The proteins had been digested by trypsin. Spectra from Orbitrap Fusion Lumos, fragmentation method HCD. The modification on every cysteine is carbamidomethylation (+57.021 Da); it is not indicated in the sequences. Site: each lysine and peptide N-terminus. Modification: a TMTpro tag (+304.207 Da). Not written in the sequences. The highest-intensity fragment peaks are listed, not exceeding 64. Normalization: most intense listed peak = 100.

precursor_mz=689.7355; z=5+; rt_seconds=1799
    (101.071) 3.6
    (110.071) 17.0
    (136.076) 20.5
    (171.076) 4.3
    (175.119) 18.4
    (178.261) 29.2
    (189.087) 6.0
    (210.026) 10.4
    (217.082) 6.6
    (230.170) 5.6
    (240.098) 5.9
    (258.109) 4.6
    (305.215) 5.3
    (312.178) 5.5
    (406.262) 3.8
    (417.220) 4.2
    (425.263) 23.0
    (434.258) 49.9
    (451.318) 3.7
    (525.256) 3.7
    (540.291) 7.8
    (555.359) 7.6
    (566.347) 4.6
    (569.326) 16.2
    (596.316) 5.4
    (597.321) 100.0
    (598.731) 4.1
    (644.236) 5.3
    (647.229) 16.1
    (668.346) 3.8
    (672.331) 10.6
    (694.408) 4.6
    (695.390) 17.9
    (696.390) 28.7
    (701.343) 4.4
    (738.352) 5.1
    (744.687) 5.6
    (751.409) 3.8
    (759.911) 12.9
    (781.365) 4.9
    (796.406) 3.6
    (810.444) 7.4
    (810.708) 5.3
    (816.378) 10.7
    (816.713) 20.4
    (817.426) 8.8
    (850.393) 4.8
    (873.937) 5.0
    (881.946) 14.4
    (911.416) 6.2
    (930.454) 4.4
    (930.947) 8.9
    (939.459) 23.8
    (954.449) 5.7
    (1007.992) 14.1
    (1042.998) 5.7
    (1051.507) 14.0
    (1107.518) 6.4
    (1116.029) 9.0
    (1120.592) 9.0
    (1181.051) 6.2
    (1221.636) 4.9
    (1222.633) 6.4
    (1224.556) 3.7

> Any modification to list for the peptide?
No, none to report.

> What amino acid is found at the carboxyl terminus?
Arginine [R].

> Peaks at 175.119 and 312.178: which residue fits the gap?
gap=137.059; residue=histidine (H); residue mass=137.059

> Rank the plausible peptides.
1. EYVNSTSEESHDEDEIRPVQQQDLHR (prob. 90%)

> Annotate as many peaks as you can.
b2+ at 597.321 | b1+ at 434.258 | b3+ at 696.390 | y15++ at 939.459 | y3+ at 425.263 | imm(Y) at 136.076 | y20+++ isotope at 816.713 | y1+ at 175.119 | y11++ at 695.390 | imm(H) at 110.071 | a2+ at 569.326 | y14++ at 881.946 | y16++ at 1007.992 | y17++ at 1051.507 | y12++ at 759.911 | y20+++ at 816.378 | y16+++ at 672.331 | y18++ at 1116.029 | y9+ at 1120.592 | y15-NH3++ at 930.947 | y13++ at 817.426 | y4+ at 540.291 | int. SE at 217.082 | y18-NH3++ at 1107.518 | int. ST at 189.087 | y17-NH3++ at 1042.998 | y2+ at 312.178 | tag ion at 305.215 | y17+++ at 701.343 | y15-H2O++ at 930.454 | int. ST-H2O at 171.076 | a1+ at 406.262 | y5+ at 668.346 | y6+ at 796.406 | imm(Q) at 101.071

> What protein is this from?
Outer mitochondrial transmembrane helix translocase (Atad1, Q9D5T0), residues 313 to 338.

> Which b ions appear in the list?
b1, b2 and b3.

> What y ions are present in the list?
y1, y2, y3, y4, y5, y6, y9, y11, y12, y13, y14, y15, y16, y17, y18 and y20.

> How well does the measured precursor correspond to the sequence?
Theory gives m/z 689.7303; the error is then +7.6 ppm.